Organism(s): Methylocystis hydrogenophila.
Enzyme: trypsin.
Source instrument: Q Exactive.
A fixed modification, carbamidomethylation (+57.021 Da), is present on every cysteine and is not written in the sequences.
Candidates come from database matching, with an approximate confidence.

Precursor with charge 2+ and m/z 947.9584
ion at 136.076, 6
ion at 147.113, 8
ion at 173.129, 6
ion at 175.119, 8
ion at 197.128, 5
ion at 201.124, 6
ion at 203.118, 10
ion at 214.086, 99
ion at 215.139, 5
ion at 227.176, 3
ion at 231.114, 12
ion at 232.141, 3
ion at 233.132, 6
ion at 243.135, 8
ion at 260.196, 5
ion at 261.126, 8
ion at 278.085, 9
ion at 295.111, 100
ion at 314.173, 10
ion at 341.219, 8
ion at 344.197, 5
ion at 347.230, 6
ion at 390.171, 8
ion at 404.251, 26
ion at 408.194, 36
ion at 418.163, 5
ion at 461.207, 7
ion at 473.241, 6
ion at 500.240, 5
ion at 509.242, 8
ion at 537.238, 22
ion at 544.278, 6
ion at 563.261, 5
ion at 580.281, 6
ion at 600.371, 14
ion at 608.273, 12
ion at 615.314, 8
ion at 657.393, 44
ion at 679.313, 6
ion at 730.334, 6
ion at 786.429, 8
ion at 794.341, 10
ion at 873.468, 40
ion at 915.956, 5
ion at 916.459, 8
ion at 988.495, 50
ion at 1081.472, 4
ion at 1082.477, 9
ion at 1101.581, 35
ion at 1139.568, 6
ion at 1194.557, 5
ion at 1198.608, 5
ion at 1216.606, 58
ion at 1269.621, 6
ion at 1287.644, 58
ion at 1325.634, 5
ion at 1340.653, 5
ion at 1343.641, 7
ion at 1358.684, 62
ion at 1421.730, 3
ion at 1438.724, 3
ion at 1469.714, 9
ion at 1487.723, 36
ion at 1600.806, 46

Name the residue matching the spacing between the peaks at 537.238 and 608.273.
Subtraction gives 71.035, which matches the residue mass of alanine (A) (71.037).

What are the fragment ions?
{"y1": 147.113, "y2": 260.196, "y3": 347.230, "y4": 404.251, "y6": 600.371, "y7": 657.393, "y8": 786.429, "y9": 873.468, "y10": 988.495, "y11": 1101.581, "y12": 1216.606, "y13": 1287.644, "y14": 1358.684, "y15": 1487.723, "y16": 1600.806, "b2": 295.111, "b3": 408.194, "b4": 537.238, "b5": 608.273, "b6": 679.313, "b7": 794.341, "y15-H2O": 1469.714, "b2-CH4SO": 231.114, "b3-CH4SO": 344.197, "b4-CH4SO": 473.241, "b5-CH4SO": 544.278, "b6-CH4SO": 615.314, "a4": 509.242, "a5": 580.281, "precursor-CH4SO 2+": 915.956, "internal-SL-CO": 173.129, "internal-PV": 197.128, "internal-SL": 201.124, "internal-LE-CO": 215.139, "internal-M[Oxidation]L-CO": 233.132, "internal-LE": 243.135, "internal-M[Oxidation]L": 261.126, "internal-LEA": 314.173, "internal-M[Oxidation]LE": 390.171, "internal-M[Oxidation]LEA": 461.207, "precursor-CH4SO 2+ 13C": 916.459}

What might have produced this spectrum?
FM[Oxidation]LEAADIDSEGPVGSLK
Probability correct: 0.99
Alternatives: none close

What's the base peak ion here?
m/z 295.111 is b2: the first 2 residues (FM), charge 1+.

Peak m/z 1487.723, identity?
What appears at m/z 1487.723 is y15, namely the last 15 residues (EAADIDSEGPVGSLK), charge 1+.

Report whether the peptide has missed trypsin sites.
No missed cleavages.